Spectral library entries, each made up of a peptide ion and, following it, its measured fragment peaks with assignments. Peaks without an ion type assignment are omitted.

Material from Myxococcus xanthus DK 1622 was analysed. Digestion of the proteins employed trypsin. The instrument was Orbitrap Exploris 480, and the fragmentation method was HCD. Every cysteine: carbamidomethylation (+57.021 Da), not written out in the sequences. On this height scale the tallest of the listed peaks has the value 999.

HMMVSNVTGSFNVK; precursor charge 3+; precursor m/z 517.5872
262.118 | 88 internal FN
263.088 | 37 internal MM
269.107 | 361 b2
284.623 | 43 b5-H2O 2+
293.628 | 44 b5 2+
341.643 | 54 b6-H2O 2+
343.198 | 60 y3-NH3
349.151 | 46 internal SFN
360.226 | 122 y3
367.695 | 75 y7-H2O 2+
376.701 | 56 y7 2+
382.140 | 121 b3-H2O
400.148 | 235 b3
406.172 | 77 internal GSFN
442.198 | 64 b8-NH3 2+
450.707 | 80 b8 2+
471.219 | 60 a4
499.216 | 399 b4
507.298 | 100 y4
511.584 | 65 prec-H2O 3+
568.236 | 230 b5-H2O
586.247 | 132 b5
594.327 | 170 y5
633.334 | 51 y6-H2O
651.347 | 955 y6
672.294 | 75 a6
682.280 | 324 b6-H2O
700.291 | 825 b6
734.378 | 56 y7-H2O
752.395 | 999 y7
771.362 | 57 a7
782.338 | 36 b7-NH3
799.362 | 216 b7
851.461 | 68 y8
Probability correct: 99%

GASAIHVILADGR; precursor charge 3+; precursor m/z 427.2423
322.188 | 111 internal AIH
347.167 | 190 y3
350.222 | 108 internal IHV
409.219 | 361 internal SAIH
418.204 | 592 y4
440.754 | 663 y8 2+
497.301 | 178 y9 2+
519.270 | 125 b6-H2O
531.289 | 695 y5
532.816 | 119 y10 2+
576.331 | 602 y11 2+
618.334 | 103 b7-H2O
636.352 | 103 b7
644.373 | 999 y6
743.441 | 769 y7
880.500 | 247 y8
Probability correct: 99%